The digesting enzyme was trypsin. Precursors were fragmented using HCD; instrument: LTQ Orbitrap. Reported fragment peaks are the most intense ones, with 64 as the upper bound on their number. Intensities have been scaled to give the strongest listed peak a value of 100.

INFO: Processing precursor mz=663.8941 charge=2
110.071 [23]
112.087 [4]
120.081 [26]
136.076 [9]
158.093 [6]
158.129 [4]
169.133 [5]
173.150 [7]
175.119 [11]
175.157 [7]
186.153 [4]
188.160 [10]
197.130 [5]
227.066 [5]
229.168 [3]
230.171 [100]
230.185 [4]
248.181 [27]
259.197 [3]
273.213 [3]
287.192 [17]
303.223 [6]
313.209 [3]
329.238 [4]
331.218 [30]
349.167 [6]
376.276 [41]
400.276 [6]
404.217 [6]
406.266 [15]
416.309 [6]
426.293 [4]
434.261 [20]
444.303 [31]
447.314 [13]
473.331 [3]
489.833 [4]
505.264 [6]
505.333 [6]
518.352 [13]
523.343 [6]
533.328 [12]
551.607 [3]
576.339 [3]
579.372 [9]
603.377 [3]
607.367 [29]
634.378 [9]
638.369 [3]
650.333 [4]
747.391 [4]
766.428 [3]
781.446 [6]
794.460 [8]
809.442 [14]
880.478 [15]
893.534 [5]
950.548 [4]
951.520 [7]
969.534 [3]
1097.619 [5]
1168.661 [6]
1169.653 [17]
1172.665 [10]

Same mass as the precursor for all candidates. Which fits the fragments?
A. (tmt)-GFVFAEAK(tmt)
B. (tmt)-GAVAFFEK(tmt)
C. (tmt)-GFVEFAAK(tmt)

Candidate C.

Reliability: almost certain, 99%
Peak annotations: 230.17 (whole tag); 376.28 (y1); 120.08 (immonium F); 434.26 (b2); 287.19 (b1); 406.27 (a2); 880.48 (b6); 809.44 (b5); 518.35 (y3); 447.31 (y2); 533.33 (b3); 794.46 (y5); 951.52 (b7); 505.33 (a3); 781.45 (a5); 893.53 (y6); 259.20 (a1)